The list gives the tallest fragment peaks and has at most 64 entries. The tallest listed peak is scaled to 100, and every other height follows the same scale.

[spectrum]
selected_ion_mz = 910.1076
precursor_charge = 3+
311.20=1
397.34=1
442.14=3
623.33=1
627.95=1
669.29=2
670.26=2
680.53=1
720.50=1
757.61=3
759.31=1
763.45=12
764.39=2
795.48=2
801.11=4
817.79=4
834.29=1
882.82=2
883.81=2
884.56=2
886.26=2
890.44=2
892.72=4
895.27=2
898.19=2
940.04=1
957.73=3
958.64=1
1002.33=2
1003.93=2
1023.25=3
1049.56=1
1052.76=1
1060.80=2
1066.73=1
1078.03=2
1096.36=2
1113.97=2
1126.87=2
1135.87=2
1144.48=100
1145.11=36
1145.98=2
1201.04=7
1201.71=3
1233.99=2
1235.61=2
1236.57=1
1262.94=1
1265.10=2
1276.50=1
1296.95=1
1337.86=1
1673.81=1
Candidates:
- EAGAIPFEFNTIGVDDGIAMGHIGMR(+10) (prob. 0.90)
Elemental formula: C113[13C]6H184N28[15N]4O37S2
Share of listed intensity explained: 52%
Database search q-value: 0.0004
Protein: Dihydroxy-acid dehydratase (ilvD, A6QIQ0)
Species: Staphylococcus aureus
Measured neutral mass: 2727.301 Da
Annotation: 957.73 -> y18²⁺, 1144.48 -> y21²⁺, 763.45 -> y21³⁺, 1201.04 -> y22²⁺, 801.11 -> y22³⁺, 442.14 -> b5

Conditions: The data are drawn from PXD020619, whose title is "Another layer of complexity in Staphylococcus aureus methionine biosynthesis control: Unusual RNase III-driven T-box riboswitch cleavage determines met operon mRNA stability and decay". Derived from Staphylococcus aureus subsp. aureus str. Newman. Recorded for this sample: strain: Newman; material: cells; medium: chemically defined medium without methionine; treatment: methionine addition after methionine deprivation; dose: 10 mM methionine. Digestion protease: trypsin. Fragments were measured at unit resolution, so match them within 0.5 m/z.